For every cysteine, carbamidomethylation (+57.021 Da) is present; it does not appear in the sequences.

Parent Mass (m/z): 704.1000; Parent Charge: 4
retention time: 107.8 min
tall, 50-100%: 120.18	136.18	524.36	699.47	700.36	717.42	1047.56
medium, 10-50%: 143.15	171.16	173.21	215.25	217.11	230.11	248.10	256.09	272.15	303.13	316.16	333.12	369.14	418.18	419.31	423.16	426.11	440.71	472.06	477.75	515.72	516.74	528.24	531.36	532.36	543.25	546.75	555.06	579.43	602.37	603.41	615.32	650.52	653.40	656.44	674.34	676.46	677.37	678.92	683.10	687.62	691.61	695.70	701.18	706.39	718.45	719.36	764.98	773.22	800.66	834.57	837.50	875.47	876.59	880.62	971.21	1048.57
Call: TQLEALAENVRDFGIEFYDALDQR, firm, 99%
Modifications: none
Monoisotopic mass: 2812.3668 Da
Precursor mass error: +1.5 ppm
Backbone bonds with an ion: 10 of 23
Protein: 3-isopropylmalate dehydratase large subunit (leuC, B7KRK4)
Measured neutral mass: 2812.371 Da
Order not shown by the fragments: T1-Q2, L3-A5, A7-G14, I15-F17, Q23-R24
Interpreted peaks: 120.18 = imm. F, 136.18 = imm. Y, 230.11 = b2, 303.13 = y2, 418.18 = y3, 531.36 = y4, 543.25 = b5, 602.37 = y5, 603.41 = y5+i, 656.44 = b6, 717.42 = y6, 718.45 = y6+i, 773.22 = b14(2+), 880.62 = y7

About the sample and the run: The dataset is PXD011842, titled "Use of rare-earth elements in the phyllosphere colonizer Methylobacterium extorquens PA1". The biological material was derived from Methylorubrum extorquens PA1. Experimental condition: strain: PA1; material: bacterial cells. Enzyme: trypsin. Instrument: Orbitrap Fusion; fragmentation: HCD. Fragment masses are of low resolution, good to about 0.5 m/z.